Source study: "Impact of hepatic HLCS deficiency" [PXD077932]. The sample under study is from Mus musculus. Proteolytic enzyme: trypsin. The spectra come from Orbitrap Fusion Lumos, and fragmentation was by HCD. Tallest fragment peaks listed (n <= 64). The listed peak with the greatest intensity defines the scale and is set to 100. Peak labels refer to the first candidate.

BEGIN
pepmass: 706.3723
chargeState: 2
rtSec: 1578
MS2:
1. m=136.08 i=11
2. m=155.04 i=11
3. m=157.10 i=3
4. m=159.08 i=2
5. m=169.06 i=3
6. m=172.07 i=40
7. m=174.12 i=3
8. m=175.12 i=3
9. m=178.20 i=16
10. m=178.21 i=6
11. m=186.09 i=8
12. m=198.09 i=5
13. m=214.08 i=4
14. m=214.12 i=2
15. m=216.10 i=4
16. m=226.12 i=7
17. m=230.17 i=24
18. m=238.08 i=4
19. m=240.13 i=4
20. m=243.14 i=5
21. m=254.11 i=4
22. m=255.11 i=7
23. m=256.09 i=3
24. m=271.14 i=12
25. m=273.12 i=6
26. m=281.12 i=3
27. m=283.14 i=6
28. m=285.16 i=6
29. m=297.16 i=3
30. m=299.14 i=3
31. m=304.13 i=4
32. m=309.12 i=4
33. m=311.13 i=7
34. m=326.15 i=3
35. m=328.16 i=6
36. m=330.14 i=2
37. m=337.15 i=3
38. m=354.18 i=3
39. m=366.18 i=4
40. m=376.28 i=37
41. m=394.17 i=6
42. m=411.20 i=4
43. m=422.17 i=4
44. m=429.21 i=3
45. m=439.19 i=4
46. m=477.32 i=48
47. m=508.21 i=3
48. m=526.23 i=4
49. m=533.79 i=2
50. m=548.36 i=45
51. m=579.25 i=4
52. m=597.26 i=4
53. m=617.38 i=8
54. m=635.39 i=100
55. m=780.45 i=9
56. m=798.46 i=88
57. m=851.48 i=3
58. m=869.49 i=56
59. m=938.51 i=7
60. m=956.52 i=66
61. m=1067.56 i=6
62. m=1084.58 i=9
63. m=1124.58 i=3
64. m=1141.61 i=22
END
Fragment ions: 376.28 (y(1)) | 477.32 (y(2)) | 548.36 (y(3)) | 635.39 (y(4)) | 798.46 (y(5)) | 869.49 (y(6)) | 956.52 (y(7)) | 1084.58 (y(8)) | 1141.61 (y(9)) | 172.07 (b(2)) | 271.14 (b(3)) | 328.16 (b(4)) | 617.38 (y(4)-18) | 780.45 (y(5)-18) | 851.48 (y(6)-18) | 938.51 (y(7)-18) | 1067.56 (y(8)-17) | 533.79 (y(8)-18^2) | 1124.58 (y(9)-17) | 155.04 (b(2)-17) | 254.11 (b(3)-17) | 311.13 (b(4)-17) | 439.19 (b(5)-17) | 526.23 (b(6)-17) | 597.26 (b(7)-17) | 243.14 (a(3)) | 157.10 (int(VG)) | 159.08 (int(SA)) | 186.09 (int(GQ)) | 198.09 (int(QS-18)) | 214.12 (int(NV)) | 216.10 (int(QS)) | 255.11 (int(GQS-18)) | 273.12 (int(GQS)) | 285.16 (int(VGQ)) | 136.08 (immonium Y) | 230.17 (cleaved tag)
ID: GNVGQSAYSATK(+229.16)
Match probability: 0.99
Mods: a TMT 6/10/11-plex tag on K12
Chemical formula: C57[13C]4H99N16[15N]O21
Calculated mass: 1410.7306 Da
Explained intensity: 86%
Protein match: 3-oxoacyl-[acyl-carrier-protein] reductase (Cbr4, Q91VT4)
Species: Mus musculus
Precursor neutral mass: 1410.730 Da
Order taken from the database: G1-N2